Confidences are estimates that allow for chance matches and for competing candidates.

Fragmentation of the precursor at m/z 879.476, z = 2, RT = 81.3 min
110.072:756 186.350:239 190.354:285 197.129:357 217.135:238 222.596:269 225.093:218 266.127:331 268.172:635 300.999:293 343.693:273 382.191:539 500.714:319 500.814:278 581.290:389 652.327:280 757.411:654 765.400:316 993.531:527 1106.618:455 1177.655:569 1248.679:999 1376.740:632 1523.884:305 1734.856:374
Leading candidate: LMHQAALLGQALQDSR(+6) [0.90]
Mods: a heavy SILAC label on R16; Calculated mass: 1756.9350 Da; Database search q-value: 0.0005; Protein: Thioredoxin reductase 1, cytoplasmic (TXNRD1, Q16881); Location: 219-234; Taxon: Homo sapiens; Order taken from the database: L1-M2, L8-D14, S15-R16
Labelled peaks:
| m/z | ion |
|---|---|
| 110.07 | immonium H |
| 217.14 | a2 |
| 268.17 | y2 |
| 382.19 | b3 |
| 581.29 | b5 |
| 652.33 | b6 |
| 757.41 | y14++ |
| 765.40 | b7 |
| 993.53 | y9 |
| 1106.62 | y10 |
| 1177.66 | y11 |
| 1248.68 | y12 |
| 1376.74 | y13 |

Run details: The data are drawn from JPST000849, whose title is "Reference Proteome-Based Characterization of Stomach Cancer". The sample derives from Homo sapiens. Recorded for this sample: strain: SNU-1; material: cells; health: stomach cancer; fraction: fraction 7. The protein sample was treated with trypsin for digestion. Acquisition: HCD on Q Exactive.